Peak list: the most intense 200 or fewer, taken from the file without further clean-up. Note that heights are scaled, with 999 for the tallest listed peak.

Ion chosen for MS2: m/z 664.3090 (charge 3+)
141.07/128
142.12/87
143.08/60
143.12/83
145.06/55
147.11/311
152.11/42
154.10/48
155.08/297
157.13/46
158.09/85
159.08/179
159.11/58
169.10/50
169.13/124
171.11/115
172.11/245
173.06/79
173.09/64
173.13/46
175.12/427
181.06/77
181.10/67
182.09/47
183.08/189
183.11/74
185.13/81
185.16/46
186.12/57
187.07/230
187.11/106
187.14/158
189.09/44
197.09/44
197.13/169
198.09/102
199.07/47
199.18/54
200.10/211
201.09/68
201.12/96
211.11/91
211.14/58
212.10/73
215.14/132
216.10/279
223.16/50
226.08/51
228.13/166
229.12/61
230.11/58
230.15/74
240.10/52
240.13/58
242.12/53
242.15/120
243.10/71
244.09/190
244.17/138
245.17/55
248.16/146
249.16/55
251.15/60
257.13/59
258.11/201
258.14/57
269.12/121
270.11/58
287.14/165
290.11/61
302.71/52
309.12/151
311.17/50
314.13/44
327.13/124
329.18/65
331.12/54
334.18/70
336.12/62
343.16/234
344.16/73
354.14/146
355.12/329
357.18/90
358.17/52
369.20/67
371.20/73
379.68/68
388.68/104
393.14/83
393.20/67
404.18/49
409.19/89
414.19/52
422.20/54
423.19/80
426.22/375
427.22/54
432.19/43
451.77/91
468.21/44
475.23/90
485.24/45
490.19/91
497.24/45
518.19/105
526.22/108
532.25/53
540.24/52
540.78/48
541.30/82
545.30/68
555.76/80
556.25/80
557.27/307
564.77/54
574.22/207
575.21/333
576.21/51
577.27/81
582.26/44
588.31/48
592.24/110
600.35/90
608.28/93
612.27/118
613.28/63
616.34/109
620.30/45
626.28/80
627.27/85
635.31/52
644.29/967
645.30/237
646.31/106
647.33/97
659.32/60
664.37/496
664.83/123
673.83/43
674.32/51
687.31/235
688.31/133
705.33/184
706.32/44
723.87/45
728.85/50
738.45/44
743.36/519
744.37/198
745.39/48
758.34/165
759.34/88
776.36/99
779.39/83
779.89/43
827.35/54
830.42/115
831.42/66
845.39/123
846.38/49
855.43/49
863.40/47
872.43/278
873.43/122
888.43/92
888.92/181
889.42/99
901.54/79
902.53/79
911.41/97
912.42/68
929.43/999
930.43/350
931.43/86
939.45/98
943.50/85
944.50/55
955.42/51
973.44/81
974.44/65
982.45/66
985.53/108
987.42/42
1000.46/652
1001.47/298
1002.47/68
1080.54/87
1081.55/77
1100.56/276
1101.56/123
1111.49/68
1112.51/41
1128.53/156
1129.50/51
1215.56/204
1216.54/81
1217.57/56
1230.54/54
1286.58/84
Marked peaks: 175.12 y1 +R, 369.20 y3 +GH, 426.22 y4 +G, 557.27 y5 +M, 644.29 y6 +S, 743.36 y7 +V, 929.43 y9 +GE, 1000.46 y10 +A, 1128.53 y11 +Q, 564.77 y11++, 1215.56 y12 +S, 608.28 y12++, 1286.58 y13 +A, 728.85 y15++ +GL, 200.10 b2 +QA, 257.13 b3 +G, 592.24 b6 +DYG, 705.33 b7 +L, 776.36 b8 +A, 863.40 b9 +S, 158.09 y1-NH3, 409.19 y4-NH3, 540.24 y5-NH3, 626.28 y6-H2O, 627.27 y6-NH3, 314.13 y6-NH3++, 911.41 y9-H2O, 982.45 y10-H2O, 1111.49 y11-NH3, 555.76 y11-H2O++, 556.25 y11-NH3++, 182.09 b2-H2O, 183.08 b2-NH3, 240.10 b3-NH3, 354.14 b4-H2O, 355.12 b4-NH3, 518.19 b5-NH3, 574.22 b6-H2O, 575.21 b6-NH3, 687.31 b7-H2O, 758.34 b8-H2O, 973.44 b10-H2O, 1230.54 b13-H2O, 172.11 a2, 141.07 AS-H2O internal, 143.12 GL-CO internal, 145.06 GD-CO internal, 157.13 LA-CO internal, 159.08 AS internal, 159.11 VS-CO internal, 169.10 VS-H2O internal, 171.11 GL internal, 173.06 GD internal, 185.13 LA internal, 187.07 GE internal, 187.11 VS internal, 198.09 SQ-H2O internal, 201.12 EV-CO internal, 211.11 EV-H2O internal, 216.10 SQ internal, 229.12 EV internal, 242.15 GLA internal, 244.09 AGD internal, 258.11 AGE internal, 269.12 ASQ-H2O internal, 287.14 ASQ internal, 329.18 GLAS internal, 334.18 YGL internal, 336.12 GDY internal, 357.18 AGEV internal, 358.17 ASQA internal, 393.14 GDYG internal, 427.22 y4 M+1, 576.21 b6-NH3 M+1, 645.30 y6 M+1, 759.34 b8-H2O M+1, 912.42 y9-H2O M+1, 930.43 y9 M+1, 974.44 b10-H2O M+1, 1001.47 y10 M+1, 1002.47 y10 M+2
First choice: QAGDYGLASQAGEVSMGGHR, 99%
Mods: none
Mass error: +4.5 ppm
Backbone bonds with an ion: 15 of 19
Source protein: Calponin-like protein clik-2 (clik-2, Q09936)
Position in protein: 122-141
Protein's organism: Caenorhabditis elegans
Observed mass: 1989.905 Da

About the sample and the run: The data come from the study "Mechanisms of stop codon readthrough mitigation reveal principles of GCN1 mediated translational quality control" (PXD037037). Species listed for the study: Caenorhabditis elegans and Homo sapiens. The proteins underwent trypsin digestion. Instrument = Q Exactive HF; fragmentation = HCD.